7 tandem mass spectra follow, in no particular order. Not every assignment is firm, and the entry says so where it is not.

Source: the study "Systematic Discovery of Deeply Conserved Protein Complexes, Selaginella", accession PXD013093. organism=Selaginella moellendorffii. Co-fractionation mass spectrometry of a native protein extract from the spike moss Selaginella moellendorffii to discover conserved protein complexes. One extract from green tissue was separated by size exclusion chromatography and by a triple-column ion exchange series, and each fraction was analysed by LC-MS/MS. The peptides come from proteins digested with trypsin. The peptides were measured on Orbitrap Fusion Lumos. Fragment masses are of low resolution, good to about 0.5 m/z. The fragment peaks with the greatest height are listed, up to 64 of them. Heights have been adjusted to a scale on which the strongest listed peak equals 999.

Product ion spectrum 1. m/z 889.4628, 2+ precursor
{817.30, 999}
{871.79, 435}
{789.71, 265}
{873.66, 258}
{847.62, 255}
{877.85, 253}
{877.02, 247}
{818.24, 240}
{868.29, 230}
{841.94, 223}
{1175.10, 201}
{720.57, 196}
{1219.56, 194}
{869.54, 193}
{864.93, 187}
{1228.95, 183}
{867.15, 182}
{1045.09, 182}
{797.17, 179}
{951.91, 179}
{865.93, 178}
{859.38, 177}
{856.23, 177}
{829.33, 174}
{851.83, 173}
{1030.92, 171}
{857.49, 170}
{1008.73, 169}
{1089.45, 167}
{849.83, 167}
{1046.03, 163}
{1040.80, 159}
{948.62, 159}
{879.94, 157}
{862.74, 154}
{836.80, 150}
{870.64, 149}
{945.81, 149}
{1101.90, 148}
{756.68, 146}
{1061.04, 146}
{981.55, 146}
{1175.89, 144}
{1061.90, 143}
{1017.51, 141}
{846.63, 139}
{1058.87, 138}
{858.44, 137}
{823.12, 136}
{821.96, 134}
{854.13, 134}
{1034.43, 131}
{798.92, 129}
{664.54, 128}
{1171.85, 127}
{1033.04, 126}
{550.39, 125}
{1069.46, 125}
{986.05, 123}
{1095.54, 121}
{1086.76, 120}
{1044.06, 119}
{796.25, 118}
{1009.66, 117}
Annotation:
y4 550.39
y6 720.57
b9 945.81
y8 948.62
b10-H2O 1040.80
b10 1058.87
b12 1228.95
Putative peptide: TQAATMLLDLGIDPYR
Assignment confidence: very weak, 35%
Close rivals: none

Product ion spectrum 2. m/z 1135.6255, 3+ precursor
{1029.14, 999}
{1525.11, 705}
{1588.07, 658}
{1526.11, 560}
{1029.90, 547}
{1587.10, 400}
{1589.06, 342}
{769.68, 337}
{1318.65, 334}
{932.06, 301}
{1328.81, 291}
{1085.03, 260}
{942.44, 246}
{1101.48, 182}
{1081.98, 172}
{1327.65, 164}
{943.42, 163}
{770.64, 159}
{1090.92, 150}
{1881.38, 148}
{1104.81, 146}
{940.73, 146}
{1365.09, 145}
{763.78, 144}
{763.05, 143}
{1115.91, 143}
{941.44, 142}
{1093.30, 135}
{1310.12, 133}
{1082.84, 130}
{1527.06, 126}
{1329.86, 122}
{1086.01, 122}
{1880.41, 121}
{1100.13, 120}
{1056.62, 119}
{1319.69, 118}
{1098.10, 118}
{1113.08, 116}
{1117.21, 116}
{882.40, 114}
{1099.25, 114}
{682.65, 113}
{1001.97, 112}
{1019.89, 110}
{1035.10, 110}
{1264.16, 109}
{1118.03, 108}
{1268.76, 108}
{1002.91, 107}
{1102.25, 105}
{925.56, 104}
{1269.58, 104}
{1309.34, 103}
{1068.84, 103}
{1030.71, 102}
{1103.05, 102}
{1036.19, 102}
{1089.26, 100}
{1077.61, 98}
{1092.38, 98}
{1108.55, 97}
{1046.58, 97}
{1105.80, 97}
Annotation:
b7 763.78
y7 769.68
y7 iso1 770.64
b17-H2O^2+ 882.40
b18^2+ 940.73
y18^2+ 942.44
b10 or y10 1085.03
b24^2+ 1268.76
b25^2+ 1318.65
y12 1328.81
y12 iso1 1329.86
y14 1525.11
y14 iso1 1526.11
b18 1880.41
b18 iso1 1881.38
Putative peptide: RPLLVALAYSPQIVDGSVPVDETDVPVDALVR picked at isotope +1
Assignment confidence: very weak, 35%
Close rivals: none

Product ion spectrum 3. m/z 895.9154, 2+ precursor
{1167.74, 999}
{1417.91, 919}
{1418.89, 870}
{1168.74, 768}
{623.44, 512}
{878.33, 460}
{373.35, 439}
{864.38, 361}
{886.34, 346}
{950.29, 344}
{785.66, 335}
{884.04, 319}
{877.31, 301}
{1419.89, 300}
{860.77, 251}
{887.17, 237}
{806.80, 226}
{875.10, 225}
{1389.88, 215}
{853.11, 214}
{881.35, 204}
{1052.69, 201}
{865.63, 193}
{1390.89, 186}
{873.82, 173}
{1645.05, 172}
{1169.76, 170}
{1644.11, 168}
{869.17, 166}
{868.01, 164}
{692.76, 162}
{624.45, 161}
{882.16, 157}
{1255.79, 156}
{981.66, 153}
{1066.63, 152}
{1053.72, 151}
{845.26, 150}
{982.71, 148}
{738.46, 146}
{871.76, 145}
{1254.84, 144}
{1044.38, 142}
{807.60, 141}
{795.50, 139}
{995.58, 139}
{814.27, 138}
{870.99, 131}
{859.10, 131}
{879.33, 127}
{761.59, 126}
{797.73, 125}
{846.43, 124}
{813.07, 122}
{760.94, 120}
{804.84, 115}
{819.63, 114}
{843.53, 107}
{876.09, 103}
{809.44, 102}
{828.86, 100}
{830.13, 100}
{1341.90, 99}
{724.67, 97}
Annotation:
y3 373.35
y5 623.44
y5 iso1 624.45
y6 738.46
b6 795.50
y7 809.44
parent-H2O^2+ 886.34
b7 981.66
y8 995.58
b8 1052.69
b8 iso1 1053.72
y9 1066.63
b9 1167.74
b9 iso1 1168.74
b10 1254.84
y11 1341.90
b11 1417.91
b11 iso1 1418.89
Putative peptide: RYEFQAWADSYPEK picked at isotope +1
Assignment confidence: very strong, 99%
Close rivals: none
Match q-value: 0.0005

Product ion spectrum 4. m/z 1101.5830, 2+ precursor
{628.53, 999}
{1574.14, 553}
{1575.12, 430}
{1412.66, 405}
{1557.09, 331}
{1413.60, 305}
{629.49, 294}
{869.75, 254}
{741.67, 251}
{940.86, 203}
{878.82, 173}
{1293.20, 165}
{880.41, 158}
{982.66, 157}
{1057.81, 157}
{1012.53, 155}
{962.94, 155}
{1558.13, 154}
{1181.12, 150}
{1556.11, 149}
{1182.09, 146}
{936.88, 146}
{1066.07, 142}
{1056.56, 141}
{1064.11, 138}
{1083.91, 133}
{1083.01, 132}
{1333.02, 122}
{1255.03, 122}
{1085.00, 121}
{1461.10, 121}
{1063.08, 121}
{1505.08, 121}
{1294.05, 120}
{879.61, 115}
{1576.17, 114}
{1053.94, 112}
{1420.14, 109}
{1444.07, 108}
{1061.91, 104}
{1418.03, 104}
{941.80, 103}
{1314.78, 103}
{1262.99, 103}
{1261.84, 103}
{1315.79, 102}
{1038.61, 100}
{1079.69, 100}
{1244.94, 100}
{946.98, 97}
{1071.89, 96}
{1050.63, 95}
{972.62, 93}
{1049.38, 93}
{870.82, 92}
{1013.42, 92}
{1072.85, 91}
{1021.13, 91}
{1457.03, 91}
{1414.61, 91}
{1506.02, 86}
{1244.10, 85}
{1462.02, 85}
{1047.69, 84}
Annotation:
y6 628.53
y6 iso1 629.49
y7 741.67
y9 869.75
y9 iso1 870.82
y10 940.86
y10 iso1 941.80
y11 1053.94
y13 1255.03
b11 1261.84
b11 iso1 1262.99
b12 1333.02
y14 1418.03
b14 1461.10
b14 iso1 1462.02
y15 1505.08
y15 iso1 1506.02
b15-H2O 1556.11
b15-NH3 1557.09
b15-NH3 iso1 1558.13
b15 1574.14
b15 iso1 1575.12
Putative peptide: LQNLDLSYNSLAGAIPGELGR picked at isotope +1
Assignment confidence: strong, 90%
Close rivals: none
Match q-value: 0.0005

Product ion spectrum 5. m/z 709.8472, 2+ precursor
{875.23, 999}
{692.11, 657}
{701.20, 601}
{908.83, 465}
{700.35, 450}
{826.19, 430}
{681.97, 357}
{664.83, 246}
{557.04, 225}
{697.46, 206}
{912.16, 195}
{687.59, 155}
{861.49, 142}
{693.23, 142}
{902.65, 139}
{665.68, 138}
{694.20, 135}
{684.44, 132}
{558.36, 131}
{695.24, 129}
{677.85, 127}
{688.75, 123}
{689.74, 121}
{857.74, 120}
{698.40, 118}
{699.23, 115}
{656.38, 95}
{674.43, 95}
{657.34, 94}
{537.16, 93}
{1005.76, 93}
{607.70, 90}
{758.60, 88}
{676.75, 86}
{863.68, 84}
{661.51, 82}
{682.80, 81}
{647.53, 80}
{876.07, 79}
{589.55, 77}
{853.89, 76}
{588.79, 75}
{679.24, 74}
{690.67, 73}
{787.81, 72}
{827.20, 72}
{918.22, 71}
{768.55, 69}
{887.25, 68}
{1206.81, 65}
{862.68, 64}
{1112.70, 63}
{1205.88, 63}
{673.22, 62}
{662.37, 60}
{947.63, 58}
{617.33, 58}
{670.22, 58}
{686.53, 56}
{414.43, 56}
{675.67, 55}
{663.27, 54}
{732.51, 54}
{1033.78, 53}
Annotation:
y4 414.43
y6 558.36
b6 661.51
y13^2+ 674.43
y7 687.59
parent-H2O^2+ 701.20
b7 732.51
y8 758.60
y9 857.74
b8 861.49
b8 iso1 862.68
b10 1005.76
Putative peptide: AVFDEVAEGSPAAR
Assignment confidence: weak, 55%
Close rivals: none

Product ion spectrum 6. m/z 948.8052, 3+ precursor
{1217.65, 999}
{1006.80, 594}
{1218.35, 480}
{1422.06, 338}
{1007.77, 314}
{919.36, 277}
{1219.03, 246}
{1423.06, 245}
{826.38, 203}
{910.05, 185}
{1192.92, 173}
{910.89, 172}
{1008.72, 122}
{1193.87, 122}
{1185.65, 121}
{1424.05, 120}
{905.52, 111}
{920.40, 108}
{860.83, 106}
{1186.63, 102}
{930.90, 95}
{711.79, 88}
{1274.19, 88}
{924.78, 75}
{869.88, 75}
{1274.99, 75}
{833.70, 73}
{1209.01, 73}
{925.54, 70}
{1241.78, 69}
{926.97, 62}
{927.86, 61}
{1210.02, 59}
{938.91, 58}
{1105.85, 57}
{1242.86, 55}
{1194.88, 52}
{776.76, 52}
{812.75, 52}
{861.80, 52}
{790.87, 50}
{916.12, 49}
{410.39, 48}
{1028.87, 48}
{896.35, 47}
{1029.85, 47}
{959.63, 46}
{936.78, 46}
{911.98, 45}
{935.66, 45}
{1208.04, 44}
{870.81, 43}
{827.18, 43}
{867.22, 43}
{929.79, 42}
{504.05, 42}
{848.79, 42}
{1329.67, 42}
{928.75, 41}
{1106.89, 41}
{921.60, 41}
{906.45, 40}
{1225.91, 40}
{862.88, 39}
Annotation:
b4 410.39
b16^2+ 826.38
b17-H2O^2+ or b17-NH3^2+ 860.83
b18-H2O^2+ 910.05
b18^2+ 919.36
y9 1006.80
y9 iso1 1007.77
Putative peptide: APQIPGVEHVGGDM[Oxidation]FVSVPQGDAIFMK picked at isotope +2
Assignment confidence: very weak, 25%
Close rivals: APQIPGVEHVGGDM[Oxidation]FVSVPQ[Deamidated]GDAIFMK picked at isotope +1, very weak, 10%; APQ[Deamidated]IPGVEHVGGDM[Oxidation]FVSVPQGDAIFMK picked at isotope +1, very weak, 5%

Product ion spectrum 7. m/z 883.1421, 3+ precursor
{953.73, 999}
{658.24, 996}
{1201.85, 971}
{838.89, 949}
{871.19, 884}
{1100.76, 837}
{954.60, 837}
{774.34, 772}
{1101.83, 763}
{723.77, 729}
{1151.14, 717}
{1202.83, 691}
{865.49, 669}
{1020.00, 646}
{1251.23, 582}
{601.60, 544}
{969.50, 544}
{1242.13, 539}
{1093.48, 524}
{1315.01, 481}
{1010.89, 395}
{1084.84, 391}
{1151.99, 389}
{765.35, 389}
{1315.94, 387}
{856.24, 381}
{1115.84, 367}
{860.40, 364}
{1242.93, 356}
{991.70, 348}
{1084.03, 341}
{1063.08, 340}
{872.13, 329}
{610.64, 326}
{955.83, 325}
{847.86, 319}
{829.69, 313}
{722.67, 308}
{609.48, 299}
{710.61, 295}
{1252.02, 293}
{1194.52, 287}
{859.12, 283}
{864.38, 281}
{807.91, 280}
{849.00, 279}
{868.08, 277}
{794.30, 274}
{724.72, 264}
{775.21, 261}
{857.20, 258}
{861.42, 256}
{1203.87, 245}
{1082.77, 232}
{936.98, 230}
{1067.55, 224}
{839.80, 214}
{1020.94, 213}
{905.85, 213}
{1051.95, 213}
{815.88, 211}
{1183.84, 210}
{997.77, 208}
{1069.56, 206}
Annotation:
y5 or b6 609.48
b12^2+ 610.64
y6 710.61
b7 722.67
b14^2+ 723.77
b15^2+ 774.34
b16^2+ 847.86
b23^2+ 1251.23
Putative peptide: ALTHSVLPALESIITFDQ[Deamidated]TFDSLK
Assignment confidence: weak, 50%
Close rivals: ALTHSVLPALESIITFDQTFDSLK picked at isotope +1, very weak, 35%